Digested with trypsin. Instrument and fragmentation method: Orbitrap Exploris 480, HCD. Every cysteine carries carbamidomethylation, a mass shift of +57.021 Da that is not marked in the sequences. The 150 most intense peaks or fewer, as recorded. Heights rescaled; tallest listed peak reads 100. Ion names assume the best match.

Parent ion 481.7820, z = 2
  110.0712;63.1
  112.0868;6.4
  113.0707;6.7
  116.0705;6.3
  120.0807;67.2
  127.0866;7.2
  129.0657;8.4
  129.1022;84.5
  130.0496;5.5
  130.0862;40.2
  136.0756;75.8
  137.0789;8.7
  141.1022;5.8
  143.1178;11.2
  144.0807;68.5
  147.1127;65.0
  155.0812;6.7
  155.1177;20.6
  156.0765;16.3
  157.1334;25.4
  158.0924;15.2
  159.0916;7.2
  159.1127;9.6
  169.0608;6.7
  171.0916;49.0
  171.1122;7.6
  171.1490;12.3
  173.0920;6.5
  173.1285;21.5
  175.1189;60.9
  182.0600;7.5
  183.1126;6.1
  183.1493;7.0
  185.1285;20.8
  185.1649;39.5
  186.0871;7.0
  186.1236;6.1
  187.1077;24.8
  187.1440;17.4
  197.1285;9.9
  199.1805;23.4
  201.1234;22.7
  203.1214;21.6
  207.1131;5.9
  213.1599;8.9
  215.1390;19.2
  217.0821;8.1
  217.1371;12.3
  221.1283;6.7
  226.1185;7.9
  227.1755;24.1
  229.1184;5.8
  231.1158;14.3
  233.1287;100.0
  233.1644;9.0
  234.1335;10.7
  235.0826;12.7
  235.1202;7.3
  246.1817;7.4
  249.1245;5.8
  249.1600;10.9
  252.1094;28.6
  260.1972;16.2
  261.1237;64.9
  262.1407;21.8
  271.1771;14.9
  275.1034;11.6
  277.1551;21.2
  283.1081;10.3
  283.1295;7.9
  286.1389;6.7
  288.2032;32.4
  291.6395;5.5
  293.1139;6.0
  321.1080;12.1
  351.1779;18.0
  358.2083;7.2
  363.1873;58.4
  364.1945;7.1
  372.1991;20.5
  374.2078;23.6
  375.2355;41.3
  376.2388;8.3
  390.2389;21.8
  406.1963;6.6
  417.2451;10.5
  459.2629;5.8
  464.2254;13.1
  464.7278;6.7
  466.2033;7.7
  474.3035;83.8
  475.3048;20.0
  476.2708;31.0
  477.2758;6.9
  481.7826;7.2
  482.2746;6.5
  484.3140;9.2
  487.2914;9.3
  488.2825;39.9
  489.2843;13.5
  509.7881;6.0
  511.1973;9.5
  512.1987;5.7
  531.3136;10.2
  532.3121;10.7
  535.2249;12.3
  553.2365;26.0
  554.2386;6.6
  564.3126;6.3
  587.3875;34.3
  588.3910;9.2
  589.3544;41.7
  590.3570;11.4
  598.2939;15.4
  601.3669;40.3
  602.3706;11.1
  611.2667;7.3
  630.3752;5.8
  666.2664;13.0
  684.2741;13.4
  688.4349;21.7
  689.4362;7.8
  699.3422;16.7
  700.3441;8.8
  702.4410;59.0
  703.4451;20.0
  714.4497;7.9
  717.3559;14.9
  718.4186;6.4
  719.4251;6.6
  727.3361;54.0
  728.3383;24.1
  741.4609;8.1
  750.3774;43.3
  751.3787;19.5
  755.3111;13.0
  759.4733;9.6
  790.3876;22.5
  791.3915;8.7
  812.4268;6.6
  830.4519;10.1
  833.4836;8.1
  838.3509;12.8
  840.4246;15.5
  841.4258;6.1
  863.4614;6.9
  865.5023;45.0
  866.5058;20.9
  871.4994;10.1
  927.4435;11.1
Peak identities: 129.1022 -> y1-H2O; 130.0862 -> y1-NH3; 136.0756 -> Imm-Y; 137.0789 -> Imm-Y isotope; 147.1127 -> y1; 233.1287 -> a2; 234.1335 -> a2 isotope; 261.1237 -> b2; 262.1407 -> y2; 363.1873 -> y3; 364.1945 -> y3 isotope; 374.2078 -> b3; 390.2389 -> int(YIL); 476.2708 -> y4; 477.2758 -> y4 isotope; 481.7826 -> precursor^2+; 487.2914 -> b4; 589.3544 -> y5; 590.3570 -> y5 isotope; 702.4410 -> y6; 703.4451 -> y6 isotope; 865.5023 -> y7; 866.5058 -> y7 isotope
Possible peptides:
  PYILITDK: 99%
Theoretical neutral mass: 961.5484 Da
Error: +1.1 ppm
Share of listed intensity explained: 29%
Cleavages seen: 7 of 7
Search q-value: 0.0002
Measured neutral mass: 961.549 Da
Order taken from the database: none